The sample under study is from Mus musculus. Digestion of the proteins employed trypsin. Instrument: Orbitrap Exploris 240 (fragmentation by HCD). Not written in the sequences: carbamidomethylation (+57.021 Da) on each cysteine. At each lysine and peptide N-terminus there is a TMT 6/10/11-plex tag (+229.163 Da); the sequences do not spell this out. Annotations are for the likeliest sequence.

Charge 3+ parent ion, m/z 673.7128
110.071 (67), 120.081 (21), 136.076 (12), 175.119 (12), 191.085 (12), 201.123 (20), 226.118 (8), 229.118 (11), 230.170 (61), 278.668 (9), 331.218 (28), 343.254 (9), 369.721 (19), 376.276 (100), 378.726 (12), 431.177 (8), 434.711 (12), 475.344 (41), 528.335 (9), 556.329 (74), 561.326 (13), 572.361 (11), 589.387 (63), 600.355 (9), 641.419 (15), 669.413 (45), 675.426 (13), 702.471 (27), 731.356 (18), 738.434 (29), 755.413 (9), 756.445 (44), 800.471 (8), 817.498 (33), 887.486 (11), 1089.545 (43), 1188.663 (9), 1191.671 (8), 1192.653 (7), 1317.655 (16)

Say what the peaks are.
y1 +K 376.276 | y2 +V 475.344 | y3 +N 589.387 | y4 +L 702.471 | y5 +D 817.498 | b1 +T 331.218 | b3 +PQ 556.329 | b4 +I 669.413 | b5 +S 756.445 | b6 +M 887.486 | b8 +SD 1089.545 | b10 +ID 1317.655 | y3-NH3 572.361 | y5-NH3 800.471 | b5-H2O 738.434 | a3 528.335 | a4 641.419 | int(IS) 201.123 | int(PQ) 226.118 | int(DI) 229.118 | int(SDID) 431.177 | tag ion 230.170

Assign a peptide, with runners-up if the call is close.
TPQISMSDIDLNVK
Confidence: 99%

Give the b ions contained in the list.
b1, b3, b4, b5, b6, b8 and b10.